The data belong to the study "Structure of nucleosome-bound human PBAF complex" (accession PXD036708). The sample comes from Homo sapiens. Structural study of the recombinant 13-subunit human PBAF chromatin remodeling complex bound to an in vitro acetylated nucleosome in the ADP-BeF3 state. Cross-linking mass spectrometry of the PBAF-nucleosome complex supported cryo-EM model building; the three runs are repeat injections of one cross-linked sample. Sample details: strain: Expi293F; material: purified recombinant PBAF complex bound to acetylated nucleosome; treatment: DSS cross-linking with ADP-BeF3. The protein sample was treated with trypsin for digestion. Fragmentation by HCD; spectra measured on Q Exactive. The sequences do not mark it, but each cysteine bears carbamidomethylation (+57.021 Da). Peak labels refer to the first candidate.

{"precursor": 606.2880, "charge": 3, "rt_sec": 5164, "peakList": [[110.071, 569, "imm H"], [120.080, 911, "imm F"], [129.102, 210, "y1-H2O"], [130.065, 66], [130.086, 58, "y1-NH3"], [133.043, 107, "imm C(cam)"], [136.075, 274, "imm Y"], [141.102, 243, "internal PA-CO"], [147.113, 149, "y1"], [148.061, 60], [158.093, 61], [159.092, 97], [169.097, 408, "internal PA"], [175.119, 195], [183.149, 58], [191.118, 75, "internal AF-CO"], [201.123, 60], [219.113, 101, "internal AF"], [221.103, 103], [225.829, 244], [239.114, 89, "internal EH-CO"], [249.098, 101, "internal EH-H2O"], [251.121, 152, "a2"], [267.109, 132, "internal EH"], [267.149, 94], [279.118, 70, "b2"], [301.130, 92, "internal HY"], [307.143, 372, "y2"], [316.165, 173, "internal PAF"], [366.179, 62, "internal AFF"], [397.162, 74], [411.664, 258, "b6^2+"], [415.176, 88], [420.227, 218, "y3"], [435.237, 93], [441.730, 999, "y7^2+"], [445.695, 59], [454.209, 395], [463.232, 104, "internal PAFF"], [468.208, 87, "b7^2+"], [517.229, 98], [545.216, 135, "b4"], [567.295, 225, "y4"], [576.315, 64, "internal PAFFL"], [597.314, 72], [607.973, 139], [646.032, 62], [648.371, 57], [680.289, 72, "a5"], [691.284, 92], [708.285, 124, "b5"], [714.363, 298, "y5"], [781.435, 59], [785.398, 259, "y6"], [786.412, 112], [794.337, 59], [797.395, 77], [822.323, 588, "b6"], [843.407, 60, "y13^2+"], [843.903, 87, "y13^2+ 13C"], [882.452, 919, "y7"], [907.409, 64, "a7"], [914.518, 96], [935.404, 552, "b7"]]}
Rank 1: MFEHYNIPAFFLCK
Match probability: 99%
Modifications: only the fixed ones
Precursor mass error: -3.0 ppm
Share of listed intensity explained: 78%
Backbone bonds with an ion: 12 of 13
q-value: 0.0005
Protein: Actin-like protein 6A (ACTL6A, O96019)
Protein's organism: Homo sapiens
Observed mass: 1815.842 Da
Residues the ladder does not order: E3-H4